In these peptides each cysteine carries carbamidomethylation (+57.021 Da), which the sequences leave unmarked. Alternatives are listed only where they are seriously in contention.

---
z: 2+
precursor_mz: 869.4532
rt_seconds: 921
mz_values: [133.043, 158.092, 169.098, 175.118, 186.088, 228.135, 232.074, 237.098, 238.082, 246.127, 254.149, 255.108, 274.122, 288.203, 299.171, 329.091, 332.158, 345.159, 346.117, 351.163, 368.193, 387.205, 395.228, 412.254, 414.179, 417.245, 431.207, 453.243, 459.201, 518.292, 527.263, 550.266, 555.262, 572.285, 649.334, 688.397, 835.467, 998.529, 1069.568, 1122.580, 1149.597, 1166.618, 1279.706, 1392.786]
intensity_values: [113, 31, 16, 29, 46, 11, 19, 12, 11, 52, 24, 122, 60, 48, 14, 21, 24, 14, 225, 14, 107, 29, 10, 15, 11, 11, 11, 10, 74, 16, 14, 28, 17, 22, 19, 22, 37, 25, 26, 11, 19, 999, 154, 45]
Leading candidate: NACLLPAYFAVTEIR
Assignment confidence: 99%
Modified residues: only the fixed ones | Formula: C79H124N20O22S | Explained intensity: 85% | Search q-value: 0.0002
Ion assignments: 133.04 [Imm-C(cam)]; 158.09 [a2]; 169.10 [int PA]; 175.12 [y1]; 186.09 [b2]; 232.07 [int AC]; 246.13 [int CL-CO]; 274.12 [int CL]; 288.20 [y2]; 329.09 [b3-NH3]; 332.16 [int PAY]; 345.16 [int ACL]; 346.12 [b3]; 387.21 [int CLL]; 417.25 [y3]; 431.21 [a4]; 459.20 [b4]; 518.29 [y4]; 550.27 [int PAYFA]; 555.26 [b5-NH3]; 572.29 [b5]; 649.33 [int PAYFAV]; 688.40 [y6]; 835.47 [y7]; 998.53 [y8]; 1069.57 [y9]; 1149.60 [y10-NH3]; 1166.62 [y10]; 1279.71 [y11]; 1392.79 [y12]

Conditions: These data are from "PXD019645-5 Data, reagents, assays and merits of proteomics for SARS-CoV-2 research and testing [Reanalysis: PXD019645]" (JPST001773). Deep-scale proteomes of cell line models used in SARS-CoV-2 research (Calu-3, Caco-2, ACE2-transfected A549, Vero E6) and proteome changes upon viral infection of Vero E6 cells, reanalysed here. Enzyme: trypsin. Instrument for these spectra: Orbitrap Fusion Lumos.